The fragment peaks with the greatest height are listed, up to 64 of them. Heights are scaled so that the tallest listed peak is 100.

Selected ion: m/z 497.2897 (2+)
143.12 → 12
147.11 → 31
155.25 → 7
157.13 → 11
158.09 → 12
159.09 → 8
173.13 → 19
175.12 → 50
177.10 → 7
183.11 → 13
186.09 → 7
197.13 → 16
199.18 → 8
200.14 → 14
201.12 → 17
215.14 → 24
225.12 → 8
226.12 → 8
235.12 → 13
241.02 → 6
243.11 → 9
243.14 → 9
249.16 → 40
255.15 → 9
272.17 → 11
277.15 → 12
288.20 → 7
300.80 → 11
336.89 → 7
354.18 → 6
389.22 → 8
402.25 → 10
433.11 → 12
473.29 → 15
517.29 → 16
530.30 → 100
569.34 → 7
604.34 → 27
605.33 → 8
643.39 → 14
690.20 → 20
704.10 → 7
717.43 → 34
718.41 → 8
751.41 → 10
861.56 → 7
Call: LYISQTLR, probability 0.95
Mass error: -0.6 ppm; Intensity explained: 27%; Backbone bonds with an ion: 5 of 7; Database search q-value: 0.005; Measured neutral mass: 992.565 Da; Residues the ladder does not order: L1-Y2, S4-Q5
Peak annotations:
y1-NH3+	158.09
y1+	175.12
a2+	249.16
b2+	277.15
y2+	288.20
y5+	604.34
b5+	605.33
y6+	717.43

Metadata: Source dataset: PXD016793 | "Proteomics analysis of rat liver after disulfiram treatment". The analysed material came from Rattus norvegicus. The sample: strain: Sprague-Dawley; material: liver; treatment: none (standard diet alone); dose: 0 mg/kg body weight; medium: standard diet; time: 12 weeks. The peptides come from proteins digested with trypsin. Instrument: Q Exactive (fragmentation by HCD).